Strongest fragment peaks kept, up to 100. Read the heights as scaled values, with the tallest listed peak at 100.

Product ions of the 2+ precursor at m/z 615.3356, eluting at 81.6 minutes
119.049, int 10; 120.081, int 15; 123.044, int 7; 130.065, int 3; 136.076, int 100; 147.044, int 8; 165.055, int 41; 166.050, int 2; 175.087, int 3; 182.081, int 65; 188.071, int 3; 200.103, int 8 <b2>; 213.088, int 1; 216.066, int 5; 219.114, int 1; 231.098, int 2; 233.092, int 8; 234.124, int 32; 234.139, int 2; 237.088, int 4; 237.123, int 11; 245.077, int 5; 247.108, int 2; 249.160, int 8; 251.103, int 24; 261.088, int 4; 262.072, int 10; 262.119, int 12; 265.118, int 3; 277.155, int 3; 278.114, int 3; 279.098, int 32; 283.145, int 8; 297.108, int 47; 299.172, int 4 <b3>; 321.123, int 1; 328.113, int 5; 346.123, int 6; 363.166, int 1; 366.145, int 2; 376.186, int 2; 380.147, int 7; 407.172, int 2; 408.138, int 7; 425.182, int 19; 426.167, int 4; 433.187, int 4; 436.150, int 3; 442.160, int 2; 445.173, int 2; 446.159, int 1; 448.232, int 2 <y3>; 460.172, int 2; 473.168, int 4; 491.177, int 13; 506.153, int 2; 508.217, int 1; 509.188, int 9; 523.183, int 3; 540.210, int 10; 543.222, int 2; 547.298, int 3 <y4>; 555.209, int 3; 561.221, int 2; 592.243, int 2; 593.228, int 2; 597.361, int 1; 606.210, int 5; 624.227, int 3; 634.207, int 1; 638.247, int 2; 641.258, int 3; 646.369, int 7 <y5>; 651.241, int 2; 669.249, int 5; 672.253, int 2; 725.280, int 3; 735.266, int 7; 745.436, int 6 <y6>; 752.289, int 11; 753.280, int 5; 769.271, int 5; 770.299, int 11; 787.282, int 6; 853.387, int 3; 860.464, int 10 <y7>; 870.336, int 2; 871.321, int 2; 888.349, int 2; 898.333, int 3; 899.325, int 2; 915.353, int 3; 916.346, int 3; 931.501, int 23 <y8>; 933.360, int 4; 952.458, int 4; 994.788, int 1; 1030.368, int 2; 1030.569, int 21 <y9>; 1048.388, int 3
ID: AQVADVVVSRW
Conf.: probable
Matched intensity: 10% | Backbone bonds with an ion: 7 of 10 | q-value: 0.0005 | Protein's organism: Homo sapiens | Measured neutral mass: 1228.657 Da
Another precursor seems to contribute: NFYDETYDY [z=2] - y1 (182.081) | b2 (262.119) | y2 (297.108) | b3 (425.182) | y3 (460.172) | b4 (540.210) | y4 (561.221) | b5 (669.249) | b6 (770.299) | b7 (933.360) | b8 (1048.388)

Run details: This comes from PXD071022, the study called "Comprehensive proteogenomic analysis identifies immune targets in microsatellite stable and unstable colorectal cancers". Origin (species): Homo sapiens. Conditions of this sample: material: primary tumor tissue (colon); clinical group: gastrointestinal stromal tumor; extract: HLA class I peptides (W6/32 immunoprecipitation). Note that the peptides were measured with no protease digestion. Source instrument: Orbitrap Ascend.